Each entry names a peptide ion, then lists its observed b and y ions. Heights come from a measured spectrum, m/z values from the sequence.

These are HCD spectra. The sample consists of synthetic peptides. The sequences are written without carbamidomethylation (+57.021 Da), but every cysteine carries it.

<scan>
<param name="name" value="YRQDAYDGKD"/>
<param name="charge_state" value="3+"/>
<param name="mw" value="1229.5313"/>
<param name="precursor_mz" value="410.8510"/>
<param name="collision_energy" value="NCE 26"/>
<x>134.045 217.598 224.619 262.140 282.132 299.129 317.651 319.161 320.172 434.188 448.230 534.241 563.257 597.251 634.294 668.289 797.358</x>
<h>0.02 0.02 0.02 0.12 0.42 0.14 0.09 0.48 0.14 0.93 0.12 0.05 1.00 0.56 0.94 0.04 0.03</h>
<annotation>"y1+" "y4++" "b3++" "y2+" "b4++" "y5++" "b5++" "y3+" "b2+" "y4+" "b3+" "y9++" "b4+" "y5+" "b5+" "y6+" "b6+"</annotation>
</scan>

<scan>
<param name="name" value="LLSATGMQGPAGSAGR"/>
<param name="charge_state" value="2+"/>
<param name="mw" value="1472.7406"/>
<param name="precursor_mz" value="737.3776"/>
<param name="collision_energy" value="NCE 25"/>
<x>227.175 232.140 303.178 314.207 385.245 390.210 447.231 486.292 494.735 545.259 580.777 615.321 624.294 672.342 674.354 680.836 800.401 802.413 859.434 931.441 988.463 1027.524 1089.511 1160.548 1247.580</x>
<h>0.24 0.12 0.08 0.12 0.04 0.04 0.16 0.12 0.04 0.20 0.20 0.44 0.52 1.00 0.12 0.12 0.52 0.16 0.08 0.24 0.76 0.04 0.48 0.16 0.36</h>
<annotation>"b2+" "y2+" "y3+" "b3+" "b4+" "y4+" "y5+" "b5+" "y11++" "y12++" "y13++" "y7+" "y14++" "y8+" "b7+" "y15++" "y9+" "b8+" "b9+" "y10+" "y11+" "b11+" "y12+" "y13+" "y14+"</annotation>
</scan>

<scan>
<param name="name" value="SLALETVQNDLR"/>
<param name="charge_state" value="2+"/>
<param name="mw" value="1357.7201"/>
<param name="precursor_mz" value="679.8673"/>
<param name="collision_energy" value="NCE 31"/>
<x>175.119 201.123 272.160 288.203 372.704 385.245 403.230 423.227 514.287 517.273 544.291 615.335 645.331 744.400 845.448 974.490 1071.532 1087.574 1158.611</x>
<h>0.11 0.78 0.93 0.34 0.01 0.12 0.06 0.01 0.06 0.17 0.02 0.02 0.52 0.36 1.00 0.97 0.01 0.43 0.40</h>
<annotation>"y1+" "b2+" "b3+" "y2+" "y6++" "b4+" "y3+" "y7++" "b5+" "y4+" "y9++" "b6+" "y5+" "y6+" "y7+" "y8+" "b10+" "y9+" "y10+"</annotation>
</scan>

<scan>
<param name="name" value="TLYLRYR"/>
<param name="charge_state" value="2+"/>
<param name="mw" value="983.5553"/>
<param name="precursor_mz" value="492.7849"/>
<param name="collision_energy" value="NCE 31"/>
<x>175.119 215.139 304.187 338.182 378.202 385.719 442.261 494.283 607.367 647.388 770.431 810.451</x>
<h>0.70 1.00 0.14 0.32 0.22 0.65 0.43 0.08 0.22 0.41 0.73 0.22</h>
<annotation>"y1+" "b2+" "y4++" "y2+" "b3+" "y5++" "y6++" "y3+" "y4+" "b5+" "y5+" "b6+"</annotation>
</scan>

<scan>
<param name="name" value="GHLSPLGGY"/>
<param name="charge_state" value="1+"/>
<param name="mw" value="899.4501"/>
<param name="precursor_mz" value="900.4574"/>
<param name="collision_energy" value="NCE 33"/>
<x>182.081 195.088 239.103 296.124 308.172 395.204 409.208 492.257 506.261 593.293 605.341 662.362 706.377 719.383 843.436</x>
<h>0.05 0.93 0.04 0.08 0.84 0.73 0.10 0.09 1.00 0.37 0.11 0.09 0.03 0.09 0.04</h>
<annotation>"y1+" "b2+" "y2+" "y3+" "b3+" "b4+" "y4+" "b5+" "y5+" "y6+" "b6+" "b7+" "y7+" "b8+" "y8+"</annotation>
</scan>

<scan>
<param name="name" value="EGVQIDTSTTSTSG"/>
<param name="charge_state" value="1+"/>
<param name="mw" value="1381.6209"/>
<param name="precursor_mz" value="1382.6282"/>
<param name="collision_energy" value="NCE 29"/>
<x>187.071 286.140 414.198 452.199 527.282 553.246 640.278 642.309 741.326 743.357 830.389 856.353 931.437 969.437 1032.484 1097.496 1119.516 1253.586</x>
<h>0.12 0.19 1.00 0.17 0.81 0.06 0.23 0.59 0.16 0.83 0.43 0.17 0.22 0.16 0.20 0.12 0.09 0.09</h>
<annotation>"b2+" "b3+" "b4+" "y5+" "b5+" "y6+" "y7+" "b6+" "y8+" "b7+" "b8+" "y9+" "b9+" "y10+" "b10+" "y11+" "b11+" "y13+"</annotation>
</scan>